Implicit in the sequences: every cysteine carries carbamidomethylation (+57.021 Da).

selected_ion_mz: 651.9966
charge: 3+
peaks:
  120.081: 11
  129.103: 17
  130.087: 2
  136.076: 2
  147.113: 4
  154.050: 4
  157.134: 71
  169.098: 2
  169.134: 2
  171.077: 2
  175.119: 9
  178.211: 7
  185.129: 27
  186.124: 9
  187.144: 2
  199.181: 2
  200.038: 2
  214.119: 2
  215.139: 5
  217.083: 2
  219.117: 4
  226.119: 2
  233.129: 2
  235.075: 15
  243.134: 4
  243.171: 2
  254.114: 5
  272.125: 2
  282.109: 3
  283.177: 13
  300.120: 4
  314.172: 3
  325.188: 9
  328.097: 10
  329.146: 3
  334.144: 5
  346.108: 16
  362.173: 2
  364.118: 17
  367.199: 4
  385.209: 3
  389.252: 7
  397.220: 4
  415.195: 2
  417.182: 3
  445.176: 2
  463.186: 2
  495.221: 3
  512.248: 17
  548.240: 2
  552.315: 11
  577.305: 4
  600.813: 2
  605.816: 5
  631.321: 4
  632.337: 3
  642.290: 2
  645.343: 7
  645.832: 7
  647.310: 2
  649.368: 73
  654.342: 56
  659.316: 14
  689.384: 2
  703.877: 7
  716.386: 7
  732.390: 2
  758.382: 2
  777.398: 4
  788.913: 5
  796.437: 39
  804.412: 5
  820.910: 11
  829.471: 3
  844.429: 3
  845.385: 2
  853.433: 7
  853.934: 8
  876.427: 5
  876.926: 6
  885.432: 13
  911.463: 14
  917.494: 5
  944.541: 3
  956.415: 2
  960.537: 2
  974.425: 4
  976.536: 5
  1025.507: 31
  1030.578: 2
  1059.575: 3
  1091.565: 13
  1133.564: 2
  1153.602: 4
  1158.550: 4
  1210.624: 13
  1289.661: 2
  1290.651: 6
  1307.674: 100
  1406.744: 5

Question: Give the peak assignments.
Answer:
- 175.119: y1+
- 389.252: y3+
- 552.315: y4+
- 649.368: y5+
- 325.188: y5++
- 796.437: y6+
- 911.463: y7+
- 1025.507: y8+
- 1153.602: y9+
- 577.305: y9++
- 1210.624: y10+
- 605.816: y10++
- 1307.674: y11+
- 654.342: y11++
- 1406.744: y12+
- 703.877: y12++
- 777.398: y13++
- 820.910: y14++
- 885.432: y15++
- 185.129: b2+
- 314.172: b3+
- 548.240: b5+
- 647.310: b6+
- 1158.550: b11+
- 186.124: y3-H2O++
- 632.337: y5-NH3+
- 1289.661: y11-H2O+
- 1290.651: y11-NH3+
- 645.343: y11-H2O++
- 645.832: y11-NH3++
- 788.913: y14-CH4SO++
- 853.433: y15-CH4SO++
- 876.427: y15-H2O++
- 876.926: y15-NH3++
- 157.134: a2+
- 187.144: int. TI-CO
- 215.139: int. TI
- 217.083: int. ES
- 235.075: int. SM[Oxidation]
- 243.134: int. LE
- 283.177: int. PGK
- 334.144: int. SM[Oxidation]V
- 346.108: int. ESM[Oxidation]-H2O
- 362.173: int. PYT
- 364.118: int. ESM[Oxidation]
- 397.220: int. PGKN
- 415.195: int. GKND
- 463.186: int. ESM[Oxidation]V
- 512.248: int. PGKND
- 659.316: int. PGKNDF
- 120.081: imm. F
- 136.076: imm. Y
- 853.934: y15-CH4SO++ M+1

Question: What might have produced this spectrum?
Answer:
* ALESM[Oxidation]VPGKNDFPYTIR: almost certain, 99%

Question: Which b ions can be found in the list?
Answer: b2, b3, b5, b6 and b11.

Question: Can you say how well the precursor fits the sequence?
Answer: We calculate m/z 651.9961, so the error is +0.7 ppm.

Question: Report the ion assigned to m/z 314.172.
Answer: The ion b3+ gives the peak at m/z 314.172; it corresponds to the first 3 residues (ALE), charge 1+.